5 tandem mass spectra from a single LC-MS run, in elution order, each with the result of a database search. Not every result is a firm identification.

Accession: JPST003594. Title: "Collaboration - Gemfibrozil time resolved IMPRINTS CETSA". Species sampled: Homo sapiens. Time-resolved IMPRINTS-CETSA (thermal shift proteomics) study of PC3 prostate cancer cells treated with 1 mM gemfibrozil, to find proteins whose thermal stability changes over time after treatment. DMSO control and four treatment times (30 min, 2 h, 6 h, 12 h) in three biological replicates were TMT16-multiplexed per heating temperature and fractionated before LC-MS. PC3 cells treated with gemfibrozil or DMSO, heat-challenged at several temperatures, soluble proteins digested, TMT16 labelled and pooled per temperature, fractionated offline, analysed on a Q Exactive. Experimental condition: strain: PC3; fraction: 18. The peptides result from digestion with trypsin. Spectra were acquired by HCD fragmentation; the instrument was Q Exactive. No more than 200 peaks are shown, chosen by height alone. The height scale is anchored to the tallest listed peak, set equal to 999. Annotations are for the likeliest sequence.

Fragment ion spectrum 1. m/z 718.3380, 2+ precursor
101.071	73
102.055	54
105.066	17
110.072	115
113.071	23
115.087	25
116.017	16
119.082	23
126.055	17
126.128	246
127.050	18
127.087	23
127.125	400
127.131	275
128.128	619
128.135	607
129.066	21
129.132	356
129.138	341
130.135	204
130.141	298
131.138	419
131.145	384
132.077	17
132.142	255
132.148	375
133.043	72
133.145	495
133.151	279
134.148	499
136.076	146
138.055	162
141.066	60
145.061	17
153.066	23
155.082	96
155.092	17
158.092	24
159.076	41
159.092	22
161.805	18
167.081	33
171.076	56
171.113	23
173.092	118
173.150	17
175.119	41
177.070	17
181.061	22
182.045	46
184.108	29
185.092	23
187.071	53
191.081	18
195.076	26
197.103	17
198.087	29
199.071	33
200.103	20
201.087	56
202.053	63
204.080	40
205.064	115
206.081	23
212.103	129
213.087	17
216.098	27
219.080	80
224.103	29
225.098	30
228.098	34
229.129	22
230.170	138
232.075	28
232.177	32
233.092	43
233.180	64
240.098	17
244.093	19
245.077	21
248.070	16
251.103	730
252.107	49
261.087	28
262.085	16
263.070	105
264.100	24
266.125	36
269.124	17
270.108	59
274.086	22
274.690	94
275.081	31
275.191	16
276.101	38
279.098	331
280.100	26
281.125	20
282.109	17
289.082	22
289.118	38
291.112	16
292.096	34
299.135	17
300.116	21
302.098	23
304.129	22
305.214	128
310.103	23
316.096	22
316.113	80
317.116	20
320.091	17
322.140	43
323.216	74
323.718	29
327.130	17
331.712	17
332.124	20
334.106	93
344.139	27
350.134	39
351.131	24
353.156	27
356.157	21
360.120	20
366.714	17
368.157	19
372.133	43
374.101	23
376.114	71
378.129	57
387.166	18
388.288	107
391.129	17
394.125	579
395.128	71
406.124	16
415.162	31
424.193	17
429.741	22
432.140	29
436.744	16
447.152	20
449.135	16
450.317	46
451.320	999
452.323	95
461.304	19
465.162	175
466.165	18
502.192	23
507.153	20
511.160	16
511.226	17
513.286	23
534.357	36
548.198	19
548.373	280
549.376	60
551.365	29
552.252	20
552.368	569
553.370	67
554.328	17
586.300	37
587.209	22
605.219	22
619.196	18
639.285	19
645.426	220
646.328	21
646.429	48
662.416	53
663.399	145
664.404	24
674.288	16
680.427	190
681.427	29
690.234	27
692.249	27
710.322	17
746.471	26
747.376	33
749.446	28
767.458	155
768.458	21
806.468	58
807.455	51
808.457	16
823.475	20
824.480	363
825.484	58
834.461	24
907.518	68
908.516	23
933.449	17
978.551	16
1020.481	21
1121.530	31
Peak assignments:
  451.320 y1
  251.103 a2
  128.128 reporter
  128.135 reporter
  394.125 b3
  552.368 y2
  134.148 reporter
  133.145 reporter
  131.138 reporter
  127.125 reporter
  131.145 reporter
  132.148 reporter
  824.480 y5
  129.132 reporter
  129.138 reporter
  279.098 b2
  130.141 reporter
  133.151 reporter
  127.131 reporter
  132.142 reporter
  126.128 reporter
  130.135 reporter
  680.427 y3
  465.162 b4
  767.458 y4
  136.076 imm(Y)
  663.399 y3-NH3
  305.214 whole tag
  205.064 int. M[+15.9949]G
  452.323 y1 iso1
  334.106 int. DAM[+15.9949]
  219.080 int. AM[+15.9949]
  101.071 imm(Q)
  376.114 b3-H2O
  395.128 b3 iso1
  907.518 y6-CH4SO
  553.370 y2 iso1
  825.484 y5 iso1
  806.468 y5-H2O
  662.416 y3-H2O
  187.071 int. DA
  807.455 y5-NH3
  252.107 a2 iso1
  159.076 int. DA-CO
  350.134 int. YDA
  276.101 int. AM[+15.9949]G
  534.357 y2-H2O
  292.096 int. M[+15.9949]GS
  198.087 int. SQ-H2O
  681.427 y3 iso1
  749.446 y4-H2O
  261.087 b2-H2O
  692.249 b7-CH4SO
  216.098 int. SQ
  280.100 b2 iso1
  664.404 y3-NH3 iso1
  908.516 y6-CH4SO iso1
  605.219 b6-CH4SO
  274.086 int. M[+15.9949]GS-H2O
  768.458 y4 iso1
  447.152 b4-H2O
  548.198 b5-CH4SO
  466.165 b4 iso1
  127.050 int. GS-H2O
  177.070 int. M[+15.9949]G-CO
  145.061 int. GS
  391.129 int. DAM[+15.9949]G
  808.457 y5-NH3 iso1
  978.551 y7-CH4SO
Shortlist:
1. DYDAM[+15.9949]GSQTK[+304.2071] (99%)
Modifications: oxidation on M5 and a TMTpro tag on K10 | Theoretical neutral mass: 1434.6622 Da

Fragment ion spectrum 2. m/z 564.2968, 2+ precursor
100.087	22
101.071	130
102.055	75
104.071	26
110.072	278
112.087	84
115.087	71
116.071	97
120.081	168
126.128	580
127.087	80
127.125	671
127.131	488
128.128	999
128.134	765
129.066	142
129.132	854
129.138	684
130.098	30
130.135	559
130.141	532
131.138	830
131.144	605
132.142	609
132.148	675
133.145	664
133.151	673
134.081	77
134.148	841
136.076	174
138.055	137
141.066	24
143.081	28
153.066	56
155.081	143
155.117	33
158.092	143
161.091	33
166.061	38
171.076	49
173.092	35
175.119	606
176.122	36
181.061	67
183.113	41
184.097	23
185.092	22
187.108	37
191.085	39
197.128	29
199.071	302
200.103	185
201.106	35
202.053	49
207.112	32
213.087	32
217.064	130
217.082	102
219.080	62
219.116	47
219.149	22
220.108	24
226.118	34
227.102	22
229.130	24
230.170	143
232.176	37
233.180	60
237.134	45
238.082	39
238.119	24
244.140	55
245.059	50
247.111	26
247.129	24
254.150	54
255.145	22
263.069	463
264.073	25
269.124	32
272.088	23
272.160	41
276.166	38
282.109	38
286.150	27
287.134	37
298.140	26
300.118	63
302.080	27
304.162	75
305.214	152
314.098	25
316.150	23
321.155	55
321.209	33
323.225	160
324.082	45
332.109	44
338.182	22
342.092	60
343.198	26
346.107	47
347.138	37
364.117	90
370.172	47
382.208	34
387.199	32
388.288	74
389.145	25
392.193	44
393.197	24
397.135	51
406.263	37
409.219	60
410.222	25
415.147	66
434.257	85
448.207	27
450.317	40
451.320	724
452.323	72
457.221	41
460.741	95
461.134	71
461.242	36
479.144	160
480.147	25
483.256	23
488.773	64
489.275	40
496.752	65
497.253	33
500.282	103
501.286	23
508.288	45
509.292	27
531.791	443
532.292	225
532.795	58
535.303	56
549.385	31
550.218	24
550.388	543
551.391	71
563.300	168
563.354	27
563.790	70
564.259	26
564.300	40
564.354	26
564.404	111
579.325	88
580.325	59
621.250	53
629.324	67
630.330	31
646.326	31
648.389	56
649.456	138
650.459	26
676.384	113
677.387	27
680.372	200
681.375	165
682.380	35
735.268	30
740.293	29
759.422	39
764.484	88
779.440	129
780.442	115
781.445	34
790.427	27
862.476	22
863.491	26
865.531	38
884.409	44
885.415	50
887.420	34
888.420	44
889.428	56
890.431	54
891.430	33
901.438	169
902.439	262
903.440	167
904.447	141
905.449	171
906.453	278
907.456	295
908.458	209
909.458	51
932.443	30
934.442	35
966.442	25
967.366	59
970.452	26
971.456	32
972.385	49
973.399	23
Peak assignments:
  128.128 reporter
  129.132 reporter
  134.148 reporter
  131.138 reporter
  128.134 reporter
  451.320 y1
  129.138 reporter
  132.148 reporter
  133.151 reporter
  127.125 reporter
  133.145 reporter
  132.142 reporter
  131.144 reporter
  126.128 reporter
  130.135 reporter
  550.388 y2
  130.141 reporter
  127.131 reporter
  263.069 b2
  199.071 b2-CH4SO
  479.144 b4
  305.214 whole tag
  649.456 y3
  364.117 b3
  764.484 y4
  452.323 y1 iso1
  551.391 y2 iso1
  461.134 b4-H2O
  415.147 b4-CH4SO
  300.118 b3-CH4SO
  245.059 b2-H2O
  346.107 b3-H2O
  332.109 int. DTD
  564.300 precursor(2+)
  865.531 y5
  298.140 int. TDV-H2O
  650.459 y3 iso1
  314.098 int. DTD-H2O
  264.073 b2 iso1
  480.147 b4 iso1
  316.150 int. TDV
Shortlist:
1. M[+15.9949]DTDVVK[+304.2071] (90%)
Modifications: oxidation on M1 and a TMTpro tag on K7 | Theoretical neutral mass: 1126.5865 Da

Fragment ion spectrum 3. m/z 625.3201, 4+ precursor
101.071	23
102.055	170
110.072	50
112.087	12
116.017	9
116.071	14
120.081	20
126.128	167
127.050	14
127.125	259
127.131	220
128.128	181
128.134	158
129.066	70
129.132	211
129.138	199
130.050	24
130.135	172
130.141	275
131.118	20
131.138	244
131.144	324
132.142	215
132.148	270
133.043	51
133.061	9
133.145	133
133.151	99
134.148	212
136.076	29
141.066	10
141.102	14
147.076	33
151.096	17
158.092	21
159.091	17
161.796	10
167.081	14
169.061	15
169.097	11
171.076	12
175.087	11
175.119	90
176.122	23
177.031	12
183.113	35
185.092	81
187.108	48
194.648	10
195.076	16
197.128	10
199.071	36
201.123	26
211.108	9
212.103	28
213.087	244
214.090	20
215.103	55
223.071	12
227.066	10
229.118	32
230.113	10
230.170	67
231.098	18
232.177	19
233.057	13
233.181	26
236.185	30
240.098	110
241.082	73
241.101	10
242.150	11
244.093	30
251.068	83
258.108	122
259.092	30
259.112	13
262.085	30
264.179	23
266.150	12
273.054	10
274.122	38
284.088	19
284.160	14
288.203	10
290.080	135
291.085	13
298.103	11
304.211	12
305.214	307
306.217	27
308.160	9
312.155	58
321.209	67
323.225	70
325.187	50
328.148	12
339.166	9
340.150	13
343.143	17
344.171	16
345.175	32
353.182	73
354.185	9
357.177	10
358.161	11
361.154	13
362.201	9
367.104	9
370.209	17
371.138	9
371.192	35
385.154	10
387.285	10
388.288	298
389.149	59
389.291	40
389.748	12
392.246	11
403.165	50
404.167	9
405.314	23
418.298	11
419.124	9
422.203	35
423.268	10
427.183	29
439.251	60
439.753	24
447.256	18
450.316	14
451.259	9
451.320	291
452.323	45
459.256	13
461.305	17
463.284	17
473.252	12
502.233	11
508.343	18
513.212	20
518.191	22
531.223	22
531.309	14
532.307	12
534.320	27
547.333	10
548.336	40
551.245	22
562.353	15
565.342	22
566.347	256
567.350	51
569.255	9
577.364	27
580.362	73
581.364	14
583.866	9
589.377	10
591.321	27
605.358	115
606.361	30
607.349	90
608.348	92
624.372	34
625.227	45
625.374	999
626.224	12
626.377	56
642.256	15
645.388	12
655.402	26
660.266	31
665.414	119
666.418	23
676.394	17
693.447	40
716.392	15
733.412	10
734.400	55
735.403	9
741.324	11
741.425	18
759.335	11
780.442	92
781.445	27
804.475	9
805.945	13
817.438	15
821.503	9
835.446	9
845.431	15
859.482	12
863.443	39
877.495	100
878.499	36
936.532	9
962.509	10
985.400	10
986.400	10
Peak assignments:
  131.144 reporter
  305.214 whole tag
  451.320 y1
  130.141 reporter
  132.148 reporter
  127.125 reporter
  566.347 y2
  131.138 reporter
  127.131 reporter
  132.142 reporter
  134.148 reporter
  129.132 reporter
  129.138 reporter
  128.128 reporter
  130.135 reporter
  102.055 a1
  126.128 reporter
  128.134 reporter
  133.145 reporter
  258.108 b2
  665.414 y3
  605.358 int. GDK[+304.2071]
  240.098 b2-H2O
  877.495 y5
  133.151 reporter
  780.442 y4
  241.082 b2-NH3
  353.182 b3-H2O
  439.251 y5(2+)
  389.149 int. C[+57.0215]EV
  312.155 int. PDV
  734.400 int. EGDK[+304.2071]
  567.350 y2 iso1
  133.043 imm(C(cam))
  403.165 int. IC[+57.0215]E
  452.323 y1 iso1
  548.336 y2-H2O
  878.499 y5 iso1
  371.192 b3
  660.266 b5
  606.361 int. GDK[+304.2071] iso1
  427.183 int. PDVD
  781.445 y4 iso1
  306.217 whole tag iso1
  655.402 y6(2+)
  439.753 y5(2+) iso1
  101.071 imm(Q)
  666.418 y3 iso1
  531.223 b4
  518.191 int. C[+57.0215]EVE
  513.212 b4-H2O
  741.425 y8(2+)
  642.256 b5-H2O
  259.112 b2 iso1
  340.150 int. EVE-H2O
  805.945 y9(2+)
  859.482 y5-H2O
  645.388 int. DK[+304.2071]P
  502.233 int. IC[+57.0215]EV
  741.324 b6-H2O
  358.161 int. EVE
  759.335 b6
  241.101 b2-H2O iso1
  385.154 int. IC[+57.0215]E-H2O
  230.113 a2
  404.167 int. IC[+57.0215]E iso1
  354.185 b3-H2O iso1
  371.138 int. C[+57.0215]EV-H2O
  735.403 int. EGDK[+304.2071] iso1
Shortlist:
1. EQIC[+57.0215]EVEEGDK[+304.2071]PDVDK[+304.2071] (99%)
Modifications: carbamidomethylation on C4, a TMTpro tag on K11 and a TMTpro tag on K16 | Theoretical neutral mass: 2497.2503 Da

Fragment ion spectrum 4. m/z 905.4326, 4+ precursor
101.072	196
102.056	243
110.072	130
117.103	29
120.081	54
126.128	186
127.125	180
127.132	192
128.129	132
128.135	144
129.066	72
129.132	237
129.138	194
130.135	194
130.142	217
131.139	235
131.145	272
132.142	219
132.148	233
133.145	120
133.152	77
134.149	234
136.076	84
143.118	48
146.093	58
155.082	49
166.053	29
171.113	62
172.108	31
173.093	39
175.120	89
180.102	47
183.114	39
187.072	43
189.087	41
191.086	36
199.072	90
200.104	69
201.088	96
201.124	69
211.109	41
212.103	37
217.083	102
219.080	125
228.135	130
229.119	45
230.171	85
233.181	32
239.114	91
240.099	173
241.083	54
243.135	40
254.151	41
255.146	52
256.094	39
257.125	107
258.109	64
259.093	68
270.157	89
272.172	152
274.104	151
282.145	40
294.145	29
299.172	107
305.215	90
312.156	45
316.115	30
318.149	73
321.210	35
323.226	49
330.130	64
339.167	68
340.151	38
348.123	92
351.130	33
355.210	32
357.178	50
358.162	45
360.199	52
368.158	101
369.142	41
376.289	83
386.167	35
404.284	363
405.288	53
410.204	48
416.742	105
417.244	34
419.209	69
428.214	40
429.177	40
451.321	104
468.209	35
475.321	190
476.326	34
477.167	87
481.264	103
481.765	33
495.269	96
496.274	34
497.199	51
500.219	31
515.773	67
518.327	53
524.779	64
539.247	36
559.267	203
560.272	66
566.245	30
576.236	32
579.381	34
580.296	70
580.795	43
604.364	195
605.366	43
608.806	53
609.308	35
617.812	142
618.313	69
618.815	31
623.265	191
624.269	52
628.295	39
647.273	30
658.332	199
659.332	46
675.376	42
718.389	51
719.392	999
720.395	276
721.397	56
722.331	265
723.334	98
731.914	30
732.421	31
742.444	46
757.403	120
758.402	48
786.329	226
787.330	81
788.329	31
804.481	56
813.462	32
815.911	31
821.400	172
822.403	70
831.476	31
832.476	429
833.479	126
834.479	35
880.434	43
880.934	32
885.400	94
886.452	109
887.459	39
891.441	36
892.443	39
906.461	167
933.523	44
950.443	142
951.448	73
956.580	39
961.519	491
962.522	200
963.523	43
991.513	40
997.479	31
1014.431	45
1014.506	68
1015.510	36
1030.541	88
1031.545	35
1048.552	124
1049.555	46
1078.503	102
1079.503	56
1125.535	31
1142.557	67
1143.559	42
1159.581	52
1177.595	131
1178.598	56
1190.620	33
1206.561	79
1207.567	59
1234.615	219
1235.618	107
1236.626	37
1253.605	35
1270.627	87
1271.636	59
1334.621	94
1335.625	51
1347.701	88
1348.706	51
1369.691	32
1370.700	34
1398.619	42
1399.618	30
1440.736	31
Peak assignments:
  719.392 b4
  961.519 b6
  832.476 b5
  404.284 b1
  720.395 b4 iso1
  131.145 reporter
  102.056 imm(E)
  129.132 reporter
  131.139 reporter
  134.149 reporter
  132.148 reporter
  786.329 y6
  1234.615 b9
  132.142 reporter
  130.142 reporter
  962.522 b6 iso1
  101.072 imm(Q)
  604.364 b3
  130.135 reporter
  129.138 reporter
  127.132 reporter
  623.265 y5
  475.321 b2
  126.128 reporter
  127.125 reporter
  272.172 y2
  274.104 int. SEG
  128.135 reporter
  128.129 reporter
  1177.595 b8
  833.479 b5 iso1
  1048.552 b7
  133.145 reporter
  1235.618 b9 iso1
  299.172 int. VQA
  368.158 int. QQE-H2O
  885.400 y7
  348.123 int. M[+15.9949]AE
  305.215 whole tag
  175.120 y1
  1030.541 b7-H2O
  1347.701 b10
  477.167 int. M[+15.9949]AEE
  136.076 imm(Y)
  376.289 a1
  787.330 y6 iso1
  133.152 reporter
  318.149 int. GLM[+15.9949]
  339.167 int. EVQ-H2O
  330.130 int. AEE
  804.481 a5
  1178.598 b8 iso1
  721.397 b4 iso2
  405.288 b1 iso1
  624.269 y5 iso1
  1159.581 b8-H2O
  255.146 y2-NH3
  1348.706 b10 iso1
  357.178 int. EVQ
  1049.555 b7 iso1
  358.162 int. EDL
  933.523 a6
  605.366 b3 iso1
  963.523 b6 iso2
  1398.619 y11
  428.214 int. EVQA
  256.094 int. SEG-H2O
  340.151 int. EDL-H2O
  1236.626 b9 iso2
  1031.545 b7-H2O iso1
  386.167 int. QQE
  834.479 b5 iso2
  476.326 b2 iso1
  788.329 y6 iso2
  1399.618 y11 iso1
  316.115 int. AED
  566.245 y4
Shortlist:
1. [+304.2071]-VAEDLESEGLM[+15.9949]AEEVQAVQQQEVYGMM[+31.9898]PR (50%)
2. [+304.2071]-VAEDLESEGLM[+15.9949]AEEVQAVQQQEVYGM[+31.9898]MPR (35%)

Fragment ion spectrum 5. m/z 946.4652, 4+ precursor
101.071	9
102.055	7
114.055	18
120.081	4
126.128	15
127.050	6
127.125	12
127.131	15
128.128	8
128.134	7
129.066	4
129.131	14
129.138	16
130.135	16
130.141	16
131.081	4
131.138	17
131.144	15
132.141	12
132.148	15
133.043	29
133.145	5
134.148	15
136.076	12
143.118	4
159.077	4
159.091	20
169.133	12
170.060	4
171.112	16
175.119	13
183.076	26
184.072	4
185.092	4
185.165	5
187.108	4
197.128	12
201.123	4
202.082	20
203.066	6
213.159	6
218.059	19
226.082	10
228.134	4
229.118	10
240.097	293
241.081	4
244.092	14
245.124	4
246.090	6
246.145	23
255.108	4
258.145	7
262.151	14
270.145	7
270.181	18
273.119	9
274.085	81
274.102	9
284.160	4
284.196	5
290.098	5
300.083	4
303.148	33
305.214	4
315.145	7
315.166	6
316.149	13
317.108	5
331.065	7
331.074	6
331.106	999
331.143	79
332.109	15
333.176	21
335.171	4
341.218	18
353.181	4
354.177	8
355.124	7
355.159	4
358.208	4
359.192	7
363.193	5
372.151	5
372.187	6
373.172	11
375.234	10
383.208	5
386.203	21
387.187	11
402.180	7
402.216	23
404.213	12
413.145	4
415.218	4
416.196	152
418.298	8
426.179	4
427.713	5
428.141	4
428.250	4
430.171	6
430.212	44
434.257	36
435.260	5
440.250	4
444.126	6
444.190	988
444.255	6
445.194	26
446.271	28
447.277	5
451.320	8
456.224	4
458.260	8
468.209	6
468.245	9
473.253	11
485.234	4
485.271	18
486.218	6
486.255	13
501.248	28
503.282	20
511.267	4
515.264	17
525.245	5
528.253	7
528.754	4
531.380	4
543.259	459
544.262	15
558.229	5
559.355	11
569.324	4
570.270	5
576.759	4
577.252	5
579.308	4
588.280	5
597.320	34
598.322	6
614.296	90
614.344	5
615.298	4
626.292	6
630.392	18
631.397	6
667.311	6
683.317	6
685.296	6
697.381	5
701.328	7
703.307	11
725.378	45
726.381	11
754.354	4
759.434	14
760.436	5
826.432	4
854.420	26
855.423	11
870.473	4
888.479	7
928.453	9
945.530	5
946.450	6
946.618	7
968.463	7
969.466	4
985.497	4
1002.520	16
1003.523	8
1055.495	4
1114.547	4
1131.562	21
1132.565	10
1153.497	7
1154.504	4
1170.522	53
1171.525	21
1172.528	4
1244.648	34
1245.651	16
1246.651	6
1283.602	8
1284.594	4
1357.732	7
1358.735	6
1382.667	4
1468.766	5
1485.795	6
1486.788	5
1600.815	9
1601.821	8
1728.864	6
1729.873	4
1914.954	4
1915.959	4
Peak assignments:
  1170.522 b7
  725.378 b3
  434.257 b1
  597.320 b2
  1244.648 y11
  446.271 y4
  854.420 b4
  1171.525 b7 iso1
  1131.562 y10
  159.091 imm(W)
  630.392 y6
  131.138 reporter
  1002.520 y9
  1245.651 y11 iso1
  130.135 reporter
  129.138 reporter
  130.141 reporter
  131.144 reporter
  132.148 reporter
  134.148 reporter
  127.131 reporter
  126.128 reporter
  759.434 y7
  129.131 reporter
  262.151 y2
  175.119 y1
  127.125 reporter
  136.076 imm(Y)
  132.141 reporter
  726.381 b3 iso1
  855.423 b4 iso1
  559.355 y5
  375.234 y3
  1132.565 y10 iso1
  1600.815 y14
  101.071 imm(Q)
  1601.821 y14 iso1
  1003.523 y9 iso1
  1283.602 b8
  128.128 reporter
  102.055 imm(E)
  968.463 b5
  1357.732 y12
  888.479 y8
  128.134 reporter
  1153.497 b7-NH3
  1246.651 y11 iso2
  598.322 b2 iso1
  1358.735 y12 iso1
  631.397 y6 iso1
  1485.795 y13
  1728.864 y15
  133.145 reporter
  697.381 a3
  760.436 y7 iso1
  447.277 y4 iso1
  1468.766 y13-NH3
  435.260 b1 iso1
  1486.788 y13 iso1
  305.214 whole tag
  1172.528 b7 iso2
  1154.504 b7-NH3 iso1
  569.324 a2
  1729.873 y15 iso1
  870.473 y8-H2O
  1915.959 y16 iso1
  245.124 y2-NH3
  1914.954 y16
  969.466 b5 iso1
  1055.495 b6
  1382.667 b9
  579.308 b2-H2O
  985.497 y9-NH3
  358.208 y3-NH3
Shortlist:
1. [+304.2071]-EYQENSDIVSDSPVWQDQILENEEAIALSR via the M+1 peak (90%)
Modifications: a TMTpro tag on the N-terminus | Theoretical neutral mass: 3780.8291 Da